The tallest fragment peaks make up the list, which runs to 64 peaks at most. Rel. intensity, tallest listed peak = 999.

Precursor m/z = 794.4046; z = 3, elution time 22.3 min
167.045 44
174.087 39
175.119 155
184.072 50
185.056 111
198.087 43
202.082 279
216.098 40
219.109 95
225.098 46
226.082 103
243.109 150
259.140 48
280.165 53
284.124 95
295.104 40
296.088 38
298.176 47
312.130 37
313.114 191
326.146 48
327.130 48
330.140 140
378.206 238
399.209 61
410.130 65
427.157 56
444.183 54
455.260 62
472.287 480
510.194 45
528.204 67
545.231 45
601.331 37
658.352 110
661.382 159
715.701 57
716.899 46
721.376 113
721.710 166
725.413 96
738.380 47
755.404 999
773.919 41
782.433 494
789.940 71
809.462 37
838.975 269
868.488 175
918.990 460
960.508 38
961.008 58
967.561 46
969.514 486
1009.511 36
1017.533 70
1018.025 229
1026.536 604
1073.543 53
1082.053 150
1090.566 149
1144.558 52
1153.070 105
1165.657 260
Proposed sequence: SNQNTC[+57.0215]INQRPTVLPGEPVTR (near certain, 99%)
Modifications: carbamidomethylation on C6
Molecular formula: C98H165N33O34S
Calculated mass: 2380.1917 Da
Error: +0.1 ppm
Share of listed intensity explained: 86%
Cleavages seen: 16 of 20
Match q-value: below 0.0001
Protein's organism: Aliivibrio salmonicida
Observed mass: 2380.192 Da
Order not shown by the fragments: S1-N2, P11-T12, P18-T20
Peak annotations: 175.119 y1, 472.287 y4, 601.331 y5, 658.352 y6, 755.404 y7, 378.206 y7 2+, 868.488 y8, 967.561 y9, 1165.657 y11, 661.382 y12 2+, 725.413 y13 2+, 782.433 y14 2+, 838.975 y15 2+, 918.990 y16 2+, 969.514 y17 2+, 1026.536 y18 2+, 1090.566 y19 2+, 202.082 b2, 330.140 b3, 444.183 b4, 545.231 b5, 259.140 y2-NH3, 455.260 y4-NH3, 738.380 y7-NH3, 716.899 y13-NH3 2+, 773.919 y14-NH3 2+, 960.508 y17-H2O 2+, 961.008 y17-NH3 2+, 1017.533 y18-H2O 2+, 1018.025 y18-NH3 2+, 1082.053 y19-NH3 2+, 184.072 b2-H2O, 185.056 b2-NH3, 312.130 b3-H2O, 313.114 b3-NH3, 427.157 b4-NH3, 528.204 b5-NH3, 174.087 a2, 198.087 int(NT-H2O), 216.098 int(NT), 243.109 int(NQ), 280.165 int(PTV-H2O), 284.124 int(PGE), 298.176 int(PTV), 399.209 int(NQR)

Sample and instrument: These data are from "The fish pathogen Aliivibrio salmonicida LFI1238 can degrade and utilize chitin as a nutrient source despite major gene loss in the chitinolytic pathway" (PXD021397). The sample comes from Aliivibrio salmonicida LFI1238. Experimental condition: strain: LFI1238; medium: minimal medium with 1% beta-chitin as sole carbon source; time: mid-exponential phase. Protein digestion was performed with trypsin. The measurements used Q Exactive as the mass spectrometer and HCD for fragmentation.